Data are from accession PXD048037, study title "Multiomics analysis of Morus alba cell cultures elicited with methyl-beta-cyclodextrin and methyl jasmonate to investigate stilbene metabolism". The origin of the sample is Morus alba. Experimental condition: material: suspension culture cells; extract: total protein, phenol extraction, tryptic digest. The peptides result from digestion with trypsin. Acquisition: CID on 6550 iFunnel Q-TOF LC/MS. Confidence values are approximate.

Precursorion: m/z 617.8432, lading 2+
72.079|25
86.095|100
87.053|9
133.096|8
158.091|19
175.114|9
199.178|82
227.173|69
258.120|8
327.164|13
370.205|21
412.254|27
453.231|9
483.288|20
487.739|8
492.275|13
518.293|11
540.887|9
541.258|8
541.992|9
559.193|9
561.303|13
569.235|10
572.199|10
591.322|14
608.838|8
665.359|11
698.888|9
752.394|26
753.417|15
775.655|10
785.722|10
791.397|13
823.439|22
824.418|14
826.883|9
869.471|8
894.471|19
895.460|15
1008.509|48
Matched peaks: {"518.293": "y4", "665.359": "y5", "752.394": "y6", "823.439": "y7", "894.471": "y8", "1008.509": "y9", "561.303": "y10²⁺", "227.173": "b2", "412.254": "b4", "483.288": "b5", "158.091": "y1-NH3", "199.178": "a2", "608.838": "prec-H2O²⁺", "370.205": "int(INAA)", "86.095": "immonium L/I"}
Ranked matches:
  IINAASFTIER | 0.99
Modifications: none
Molecular formula: C55H91N15O17
Error: +0.1 ppm
Cleavages seen: 7 of 10
Neutral mass: 1233.672 Da